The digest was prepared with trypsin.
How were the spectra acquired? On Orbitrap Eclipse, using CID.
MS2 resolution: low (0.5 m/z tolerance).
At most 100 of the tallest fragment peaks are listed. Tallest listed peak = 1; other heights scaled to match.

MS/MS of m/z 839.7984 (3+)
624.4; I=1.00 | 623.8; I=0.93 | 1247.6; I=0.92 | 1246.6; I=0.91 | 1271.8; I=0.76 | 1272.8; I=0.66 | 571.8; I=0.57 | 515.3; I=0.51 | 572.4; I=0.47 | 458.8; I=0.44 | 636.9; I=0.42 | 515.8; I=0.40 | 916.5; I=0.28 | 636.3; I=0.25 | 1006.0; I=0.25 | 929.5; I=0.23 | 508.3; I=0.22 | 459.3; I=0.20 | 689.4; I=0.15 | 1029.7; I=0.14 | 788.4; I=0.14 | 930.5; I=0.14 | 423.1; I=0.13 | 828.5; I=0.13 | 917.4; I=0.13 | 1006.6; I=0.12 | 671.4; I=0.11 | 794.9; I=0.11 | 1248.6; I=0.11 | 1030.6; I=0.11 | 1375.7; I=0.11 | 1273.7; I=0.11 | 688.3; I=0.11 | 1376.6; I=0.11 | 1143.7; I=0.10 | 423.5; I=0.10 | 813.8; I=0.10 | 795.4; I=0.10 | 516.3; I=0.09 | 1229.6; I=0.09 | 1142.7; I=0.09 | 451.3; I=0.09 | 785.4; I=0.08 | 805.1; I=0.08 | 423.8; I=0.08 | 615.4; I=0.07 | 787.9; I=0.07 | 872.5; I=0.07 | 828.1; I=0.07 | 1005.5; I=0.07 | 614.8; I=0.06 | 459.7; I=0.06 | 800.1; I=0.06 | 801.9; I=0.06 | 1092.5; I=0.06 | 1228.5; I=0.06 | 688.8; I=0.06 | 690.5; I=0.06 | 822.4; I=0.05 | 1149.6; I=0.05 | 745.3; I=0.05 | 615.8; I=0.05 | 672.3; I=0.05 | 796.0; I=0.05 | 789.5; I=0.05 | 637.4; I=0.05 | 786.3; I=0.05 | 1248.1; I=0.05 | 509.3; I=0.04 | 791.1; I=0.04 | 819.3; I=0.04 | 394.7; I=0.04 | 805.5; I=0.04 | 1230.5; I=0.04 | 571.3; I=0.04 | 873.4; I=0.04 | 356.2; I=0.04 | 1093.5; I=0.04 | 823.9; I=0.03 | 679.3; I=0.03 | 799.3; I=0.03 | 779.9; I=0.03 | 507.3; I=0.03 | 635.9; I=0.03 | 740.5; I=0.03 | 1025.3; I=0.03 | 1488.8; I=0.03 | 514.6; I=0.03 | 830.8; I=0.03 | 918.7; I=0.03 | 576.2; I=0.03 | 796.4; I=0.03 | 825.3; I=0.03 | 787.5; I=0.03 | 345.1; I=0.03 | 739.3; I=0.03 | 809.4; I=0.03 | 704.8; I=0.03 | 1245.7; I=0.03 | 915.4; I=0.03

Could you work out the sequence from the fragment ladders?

Converting the precursor at m/z 839.7984 (3+) to neutral mass gives 2516.373 Da.

y series, read from the C-terminus, starting from water plus a proton (19.018):
y1 451.3: +432.3 = K(+304.21)
y2 508.3: +57.0 = G
y3 671.4: +163.1 = Y
y4 785.4: +114.0 = N
y5 872.5: +87.1 = S
y6 929.5: +57.0 = G
y7 1092.5: +163.0 = Y
y8 1149.6: +57.1 = G
y9 1246.6: +97.0 = P
y10 1375.7: +129.1 = E
y11 1488.8: +113.1 = L/I
End of the y ladder to MH+: 1028.6 = a gap that this step does not resolve

b ladder (N-terminus first), start = proton (1.007):
b ion 689.4: +688.4 = a gap that this step does not resolve
b ion 788.4: +99.0 = V
b ion 916.5: +128.1 = possibly Q, or A + G (order not shown)
b ion 1029.7: +113.2 = L/I
b ion 1142.7: +113.0 = L/I
b ion 1271.8: +129.1 = E

Combined: (688.4 Da)V(128.1 Da)LLEPGYGSNYGK[TMTpro]. These steps give only the mass of each gap. Each L may be isoleucine.

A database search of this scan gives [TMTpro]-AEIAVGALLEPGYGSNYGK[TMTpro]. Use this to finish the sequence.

The gap of 688.4 is [TMTpro]-AEIA, calculated 688.408.
The gap of 128.1 is GA, calculated 128.059.
Whole peptide: calculated 2516.377 Da, measured 2516.373.

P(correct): 99%
Fragment assignments: 423.5 [b6(2+)] | 451.3 [y1] | 458.8 [b7(2+)] | 508.3 [y2] | 509.3 [y2 isotope] | 515.3 [b8(2+)] | 571.8 [b9(2+)] | 623.8 [y9(2+)] | 636.9 [b10(2+)] | 671.4 [y3] | 672.3 [y3 isotope] | 688.3 [y10(2+)] | 689.4 [b4] | 690.5 [b4 isotope] | 785.4 [y4] | 786.3 [y4 isotope] | 788.4 [b5] | 789.5 [b5 isotope] | 794.9 [b13(2+)] | 872.5 [y5] | 873.4 [y5 isotope] | 916.5 [b7] | 917.4 [b7 isotope] | 929.5 [y6] | 930.5 [y6 isotope] | 1006.0 [b17(2+)] | 1029.7 [b8] | 1030.6 [b8 isotope] | 1092.5 [y7] | 1093.5 [y7 isotope] | 1142.7 [b9] | 1149.6 [y8] | 1229.6 [y9-NH3] | 1230.5 [y9-NH3 isotope] | 1246.6 [y9] | 1271.8 [b10] | 1272.8 [b10 isotope] | 1375.7 [y10] | 1376.6 [y10 isotope] | 1488.8 [y11]